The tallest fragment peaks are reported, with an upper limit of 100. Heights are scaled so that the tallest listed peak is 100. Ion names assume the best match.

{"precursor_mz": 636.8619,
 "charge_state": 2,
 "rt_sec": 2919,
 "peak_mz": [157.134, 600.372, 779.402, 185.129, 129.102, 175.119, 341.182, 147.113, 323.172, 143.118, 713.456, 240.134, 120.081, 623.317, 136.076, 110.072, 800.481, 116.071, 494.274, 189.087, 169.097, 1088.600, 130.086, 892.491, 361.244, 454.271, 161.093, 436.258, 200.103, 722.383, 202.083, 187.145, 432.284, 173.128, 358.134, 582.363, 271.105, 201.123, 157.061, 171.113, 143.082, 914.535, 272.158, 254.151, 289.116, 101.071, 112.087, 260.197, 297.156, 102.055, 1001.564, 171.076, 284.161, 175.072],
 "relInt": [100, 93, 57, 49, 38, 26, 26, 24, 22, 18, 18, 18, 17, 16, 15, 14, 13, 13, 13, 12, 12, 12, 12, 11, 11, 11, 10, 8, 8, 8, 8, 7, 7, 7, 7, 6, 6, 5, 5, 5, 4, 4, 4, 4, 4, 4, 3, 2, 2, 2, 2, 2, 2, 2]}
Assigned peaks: 147.113 [y1] | 260.197 [y2] | 361.244 [y3] | 432.284 [y4] | 600.372 [y6] | 713.456 [y7] | 800.481 [y8] | 914.535 [y9] | 1001.564 [y10] | 1088.600 [y11] | 185.129 [b2] | 272.158 [b3] | 129.102 [y1-H2O] | 130.086 [y1-NH3] | 582.363 [y6-H2O] | 254.151 [b3-H2O] | 341.182 [b4-H2O] | 157.134 [a2] | 143.082 [internal-AA] | 157.061 [internal-SS-H2O] | 169.097 [internal-PA] | 173.128 [internal-LS-CO] | 175.072 [internal-SS] | 201.123 [internal-LS] | 202.083 [internal-SN] | 240.134 [internal-PAA] | 271.105 [internal-SSN-H2O] | 289.116 [internal-SSN]
What it could be:
#1 ALSSNSLPAATLK (firm, 99%)
Modified residues: none
Formula: C55H97N15O19
Monoisotopic mass: 1271.7085 Da
Error: +0.6 ppm
Intensity explained: 61%
Backbone bonds with an ion: 10 of 12
Observed mass: 1271.709 Da
Residues the ladder does not order: A1-L2, P8-A9

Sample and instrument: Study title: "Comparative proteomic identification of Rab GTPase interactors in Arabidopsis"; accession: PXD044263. The biological source of the sample is Arabidopsis thaliana. Conditions of this sample: strain: Col-0; material: roots; treatment: naphthyl acetic acid; dose: 5 µM; time: 3 days after treatment (17 days growth); medium: 0.3x Murashige and Skoog, 1% sucrose, liquid; extract: anti-GFP co-immunoprecipitation of crosslinked microsomes. Protease used: trypsin. Spectra were acquired on Q Exactive.